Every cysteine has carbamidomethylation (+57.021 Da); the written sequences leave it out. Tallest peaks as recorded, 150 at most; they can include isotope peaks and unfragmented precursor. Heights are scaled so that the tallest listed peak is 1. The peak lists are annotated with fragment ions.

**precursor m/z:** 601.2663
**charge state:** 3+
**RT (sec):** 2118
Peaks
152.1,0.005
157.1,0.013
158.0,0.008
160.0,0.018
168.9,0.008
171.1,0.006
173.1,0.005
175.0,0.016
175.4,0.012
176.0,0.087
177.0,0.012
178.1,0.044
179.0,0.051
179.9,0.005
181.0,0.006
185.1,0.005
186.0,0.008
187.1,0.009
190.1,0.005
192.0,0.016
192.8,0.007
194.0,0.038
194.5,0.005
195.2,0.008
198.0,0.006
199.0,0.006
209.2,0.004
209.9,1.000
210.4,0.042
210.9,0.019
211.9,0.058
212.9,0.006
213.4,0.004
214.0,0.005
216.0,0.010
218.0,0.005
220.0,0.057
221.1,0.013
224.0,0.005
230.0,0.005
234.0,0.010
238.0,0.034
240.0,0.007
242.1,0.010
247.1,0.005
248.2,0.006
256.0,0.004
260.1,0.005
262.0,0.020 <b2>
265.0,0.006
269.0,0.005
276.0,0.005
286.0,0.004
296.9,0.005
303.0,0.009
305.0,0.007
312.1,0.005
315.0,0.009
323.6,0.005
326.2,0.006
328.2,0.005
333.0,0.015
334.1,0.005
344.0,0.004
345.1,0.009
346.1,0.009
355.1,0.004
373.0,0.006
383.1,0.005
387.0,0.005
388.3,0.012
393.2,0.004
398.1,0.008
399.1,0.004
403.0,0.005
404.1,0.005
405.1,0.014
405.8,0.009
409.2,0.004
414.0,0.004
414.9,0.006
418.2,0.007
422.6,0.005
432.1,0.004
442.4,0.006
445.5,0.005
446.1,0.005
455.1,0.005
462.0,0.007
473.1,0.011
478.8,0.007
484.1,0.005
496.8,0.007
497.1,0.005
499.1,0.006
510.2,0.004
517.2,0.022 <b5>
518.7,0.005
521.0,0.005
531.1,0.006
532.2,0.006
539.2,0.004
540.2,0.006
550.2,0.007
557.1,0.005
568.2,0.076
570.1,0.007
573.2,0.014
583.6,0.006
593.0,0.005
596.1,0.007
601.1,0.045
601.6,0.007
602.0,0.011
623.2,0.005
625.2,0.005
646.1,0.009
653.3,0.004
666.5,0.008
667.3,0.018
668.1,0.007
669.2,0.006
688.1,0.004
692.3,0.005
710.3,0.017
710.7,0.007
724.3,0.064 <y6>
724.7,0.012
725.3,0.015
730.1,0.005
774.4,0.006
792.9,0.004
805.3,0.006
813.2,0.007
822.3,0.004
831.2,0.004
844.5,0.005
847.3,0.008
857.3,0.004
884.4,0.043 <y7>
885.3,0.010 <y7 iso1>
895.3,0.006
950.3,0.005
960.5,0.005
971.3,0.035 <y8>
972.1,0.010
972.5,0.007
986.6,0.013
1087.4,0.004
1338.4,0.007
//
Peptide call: TCALAEGQSCGVYTER
Estimated probability: 90%
PTMs: only the fixed ones
Chemical formula: C72H116N22O28S2
Theoretical neutral mass: 1800.7771 Da
Mass error: -0.0 ppm
Explained intensity: 7%
Cleavages seen: 5 of 15
Measured neutral mass: 1800.777 Da
Specificity: one end was not made by the enzyme

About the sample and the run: Proteolysis: trypsin. The fragments were produced by HCD. MS2 resolution: low (0.5 m/z tolerance).